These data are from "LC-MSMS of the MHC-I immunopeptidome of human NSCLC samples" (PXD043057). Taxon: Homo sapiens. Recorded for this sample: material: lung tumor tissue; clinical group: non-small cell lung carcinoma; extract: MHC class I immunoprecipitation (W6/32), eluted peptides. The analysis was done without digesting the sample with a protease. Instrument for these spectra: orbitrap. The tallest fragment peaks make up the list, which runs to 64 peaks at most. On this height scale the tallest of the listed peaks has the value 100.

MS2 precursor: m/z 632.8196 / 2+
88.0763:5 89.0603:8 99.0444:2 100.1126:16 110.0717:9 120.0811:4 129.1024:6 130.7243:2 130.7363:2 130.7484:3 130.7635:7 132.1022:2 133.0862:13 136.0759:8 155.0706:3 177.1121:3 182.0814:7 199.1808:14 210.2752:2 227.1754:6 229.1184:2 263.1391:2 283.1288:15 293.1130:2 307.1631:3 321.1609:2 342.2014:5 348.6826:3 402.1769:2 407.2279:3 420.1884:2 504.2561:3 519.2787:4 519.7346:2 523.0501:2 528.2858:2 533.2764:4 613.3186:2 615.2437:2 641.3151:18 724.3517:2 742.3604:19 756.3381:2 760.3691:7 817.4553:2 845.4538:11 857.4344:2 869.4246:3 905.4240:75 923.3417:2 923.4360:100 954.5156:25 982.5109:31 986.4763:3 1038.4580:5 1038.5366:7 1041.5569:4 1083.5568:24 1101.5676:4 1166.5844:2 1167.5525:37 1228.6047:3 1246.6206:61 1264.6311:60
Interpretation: LLDPRSYHTY
Conf.: 0.99
Mods: none
Molecular formula: C58H85N15O17
Matched intensity: 65%
Cleavages seen: 5 of 9
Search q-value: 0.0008
Protein: Dedicator of cytokinesis protein 8 (DOCK8, Q8NF50)
Position in protein: 874-883
Protein's organism: Homo sapiens
Order not shown by the fragments: P4-Y7
Ion assignments: 182.0814 = y(1), 283.1288 = y(2), 420.1884 = y(3), 923.4360 = y(7), 1038.4580 = y(8), 519.7346 = y(8) 2+, 227.1754 = b(2), 342.2014 = b(3), 845.4538 = b(7), 982.5109 = b(8), 1083.5568 = b(9), 402.1769 = y(3)-H2O, 905.4240 = y(7)-H2O, 533.2764 = b(9)-H2O 2+, 199.1808 = a(2), 817.4553 = a(7), 954.5156 = a(8), 1264.6311 = parent, 229.1184 = LD internal, 504.2561 = PRSY internal, 641.3151 = PRSYH internal, 742.3604 = PRSYHT internal, 110.0717 = imm(H), 136.0759 = imm(Y)